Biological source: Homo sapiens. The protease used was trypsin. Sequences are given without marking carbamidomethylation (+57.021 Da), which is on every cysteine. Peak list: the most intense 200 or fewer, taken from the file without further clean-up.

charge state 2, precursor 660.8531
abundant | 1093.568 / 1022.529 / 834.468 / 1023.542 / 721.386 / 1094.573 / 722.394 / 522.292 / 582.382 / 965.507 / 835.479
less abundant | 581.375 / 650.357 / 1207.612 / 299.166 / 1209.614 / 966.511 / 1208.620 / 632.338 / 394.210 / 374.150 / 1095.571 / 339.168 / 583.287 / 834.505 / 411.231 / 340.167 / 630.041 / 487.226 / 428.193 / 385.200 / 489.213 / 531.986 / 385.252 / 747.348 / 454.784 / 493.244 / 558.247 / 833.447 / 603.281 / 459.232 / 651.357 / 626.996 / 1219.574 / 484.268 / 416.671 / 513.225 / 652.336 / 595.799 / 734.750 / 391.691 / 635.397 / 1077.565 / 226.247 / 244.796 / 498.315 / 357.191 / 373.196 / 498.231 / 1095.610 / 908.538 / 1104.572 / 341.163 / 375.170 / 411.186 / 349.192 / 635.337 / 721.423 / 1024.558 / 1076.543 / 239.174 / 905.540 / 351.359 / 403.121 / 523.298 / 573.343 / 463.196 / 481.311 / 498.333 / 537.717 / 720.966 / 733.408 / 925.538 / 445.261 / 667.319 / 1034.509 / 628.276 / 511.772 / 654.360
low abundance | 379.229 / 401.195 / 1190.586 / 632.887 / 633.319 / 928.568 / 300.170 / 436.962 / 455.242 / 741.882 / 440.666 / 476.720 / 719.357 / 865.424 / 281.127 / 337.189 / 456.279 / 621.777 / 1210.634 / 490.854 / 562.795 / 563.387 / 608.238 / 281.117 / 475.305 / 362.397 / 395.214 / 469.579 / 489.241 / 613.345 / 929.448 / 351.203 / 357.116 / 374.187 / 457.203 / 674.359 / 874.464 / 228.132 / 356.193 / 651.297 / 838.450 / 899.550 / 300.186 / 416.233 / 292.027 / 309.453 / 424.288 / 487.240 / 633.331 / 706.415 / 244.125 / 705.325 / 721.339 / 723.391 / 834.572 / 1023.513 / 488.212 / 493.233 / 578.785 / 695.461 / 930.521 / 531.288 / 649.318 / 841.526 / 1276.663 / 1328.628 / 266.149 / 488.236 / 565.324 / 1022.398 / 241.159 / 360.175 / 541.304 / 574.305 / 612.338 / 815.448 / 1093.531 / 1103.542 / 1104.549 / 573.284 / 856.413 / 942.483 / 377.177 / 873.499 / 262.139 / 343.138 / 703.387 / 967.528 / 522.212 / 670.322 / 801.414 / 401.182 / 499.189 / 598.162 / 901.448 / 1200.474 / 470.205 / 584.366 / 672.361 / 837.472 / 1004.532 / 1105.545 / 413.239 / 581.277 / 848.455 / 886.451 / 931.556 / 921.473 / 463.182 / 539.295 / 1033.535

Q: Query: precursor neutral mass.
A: It comes to 1319.692 Da, via (m/z − 1.00728) × 2.

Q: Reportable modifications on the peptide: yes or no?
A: No modification to report.

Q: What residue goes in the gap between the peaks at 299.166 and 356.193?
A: That is a gap of 57.027, so it matches glycine (G) (residue mass 57.021).

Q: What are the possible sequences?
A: INAGMLAQFIDK
Probability: 99%

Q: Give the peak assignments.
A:
| m/z | ion |
|---|---|
| 1093.568 | y10 |
| 1022.529 | y9 |
| 834.468 | y7 |
| 1023.542 | y9 isotope |
| 721.386 | y6 |
| 1094.573 | y10 isotope |
| 722.394 | y6 isotope |
| 522.292 | y4 |
| 965.507 | y8 |
| 835.479 | y7 isotope |
| 650.357 | y5 |
| 1207.612 | y11 |
| 299.166 | b3 |
| 1209.614 | y11 2nd isotope |
| 966.511 | y8 isotope |
| 1208.620 | y11 isotope |
| 632.338 | y5-H2O |
| 374.150 | NAGM internal |
| 1095.571 | y10 2nd isotope |
| 339.168 | b4-NH3 |
| 583.287 | b6-NH3 |
| 487.226 | b5 |
| 651.357 | y5 isotope |
| 652.336 | prec-NH3²⁺ |
| 595.799 | y11-NH3²⁺ |
| 1076.543 | y10-NH3 |
| 523.298 | y4 isotope |
| 511.772 | y9²⁺ |
| 1190.586 | y11-NH3 |
| 633.319 | y5-NH3 |
| 300.170 | b3 isotope |
| 929.448 | b9-NH3 |
| 228.132 | b2 |
| 356.193 | b4 |
| 244.125 | y2-H2O |
| 723.391 | y6 2nd isotope |
| 262.139 | y2 |
| 470.205 | b5-NH3 |
| 1004.532 | y9-H2O |